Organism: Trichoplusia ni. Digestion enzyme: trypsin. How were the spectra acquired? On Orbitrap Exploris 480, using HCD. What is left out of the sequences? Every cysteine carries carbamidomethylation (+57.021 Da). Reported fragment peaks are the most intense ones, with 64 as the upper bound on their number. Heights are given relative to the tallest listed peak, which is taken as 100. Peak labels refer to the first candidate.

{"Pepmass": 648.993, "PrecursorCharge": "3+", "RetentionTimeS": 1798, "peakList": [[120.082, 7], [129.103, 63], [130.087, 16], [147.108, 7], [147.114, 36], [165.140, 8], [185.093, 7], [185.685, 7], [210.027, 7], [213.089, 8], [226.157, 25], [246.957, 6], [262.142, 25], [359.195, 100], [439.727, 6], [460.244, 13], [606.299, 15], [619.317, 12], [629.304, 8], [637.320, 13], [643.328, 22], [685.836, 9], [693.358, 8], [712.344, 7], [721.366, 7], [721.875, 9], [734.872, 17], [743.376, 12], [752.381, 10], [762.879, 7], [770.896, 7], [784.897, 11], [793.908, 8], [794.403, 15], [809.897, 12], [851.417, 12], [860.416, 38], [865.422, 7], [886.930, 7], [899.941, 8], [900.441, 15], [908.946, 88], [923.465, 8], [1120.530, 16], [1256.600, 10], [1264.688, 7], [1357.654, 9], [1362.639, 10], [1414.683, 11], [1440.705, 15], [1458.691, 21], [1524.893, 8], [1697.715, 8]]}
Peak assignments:
- y1 +K, 147.114
- y2 +D, 262.142
- y3 +P, 359.195
- y4 +T, 460.244
- y10, 1120.530
- y13++ +NLR, 752.381
- y14++ +D, 809.897
- y15++ +T, 860.416
- y16++ +P, 908.946
- y16+++, 606.299
- b2 +KP, 226.157
- b11++, 619.317
- b13++ +FT, 743.376
- b16++ +TPD, 899.941
- y1-H2O, 129.103
- y1-NH3, 130.087
- y15-H2O++, 851.417
- y16-NH3++, 900.441
- b14-H2O++, 784.897
- precursor-NH3+++, 643.328
- int(PD-CO), 185.093
- int(PD), 213.089
- imm(F), 120.082
Suggested sequence: KPTDNLRPEGEFTTPDK
ID confidence: 0.99
Calculated mass: 1943.9589 Da
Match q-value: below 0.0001
Taxon: Trichoplusia ni
Residues the ladder does not order: N5-R7, P8-E11, F12-T13